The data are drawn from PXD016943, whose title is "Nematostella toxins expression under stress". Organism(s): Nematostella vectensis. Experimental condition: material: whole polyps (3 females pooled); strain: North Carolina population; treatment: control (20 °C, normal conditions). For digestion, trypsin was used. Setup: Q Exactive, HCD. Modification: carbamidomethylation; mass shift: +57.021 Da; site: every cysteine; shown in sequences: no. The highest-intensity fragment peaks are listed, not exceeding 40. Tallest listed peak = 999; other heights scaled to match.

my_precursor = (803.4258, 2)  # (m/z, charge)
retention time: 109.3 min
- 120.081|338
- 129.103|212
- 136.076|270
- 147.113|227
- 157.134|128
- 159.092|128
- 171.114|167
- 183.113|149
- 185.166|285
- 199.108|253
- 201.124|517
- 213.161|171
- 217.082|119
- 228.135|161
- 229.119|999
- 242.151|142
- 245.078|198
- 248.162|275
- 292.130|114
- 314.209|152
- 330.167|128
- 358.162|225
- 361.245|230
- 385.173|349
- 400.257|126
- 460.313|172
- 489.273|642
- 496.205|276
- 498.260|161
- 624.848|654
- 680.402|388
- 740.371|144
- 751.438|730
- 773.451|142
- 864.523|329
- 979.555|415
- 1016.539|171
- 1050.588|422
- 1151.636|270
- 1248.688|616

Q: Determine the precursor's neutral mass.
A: 1604.837 Da = 2 × (m/z − 1.00728).

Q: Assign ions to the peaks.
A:
147.113 → y1 +K
248.162 → y2 +T
361.245 → y3 +L
460.313 → y4 +V
680.402 → y6 +GY
751.438 → y7 +A
864.523 → y8 +I
979.555 → y9 +D
1050.588 → y10 +A
1151.636 → y11 +T
1248.688 → y12 +P
624.848 → y12++
229.119 → b2 +LD
358.162 → b3 +E
129.103 → y1-H2O
201.124 → a2
330.167 → a3
171.114 → int. PT-CO
185.166 → int. VL-CO
199.108 → int. PT
213.161 → int. VL
217.082 → int. DE-CO
242.151 → int. IAG
245.078 → int. DE
292.130 → int. AGY
314.209 → int. VLT
385.173 → int. PTAD
498.260 → int. PTADI
136.076 → imm. Y

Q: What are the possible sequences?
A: {"LDEPTADIAGYVLTK": "99%"}

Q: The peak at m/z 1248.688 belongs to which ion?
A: The signal at m/z 1248.688 is annotated y12: the last 12 residues (PTADIAGYVLTK), charge 1+.

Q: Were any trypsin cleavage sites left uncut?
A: Zero.

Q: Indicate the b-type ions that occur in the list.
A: b2 and b3.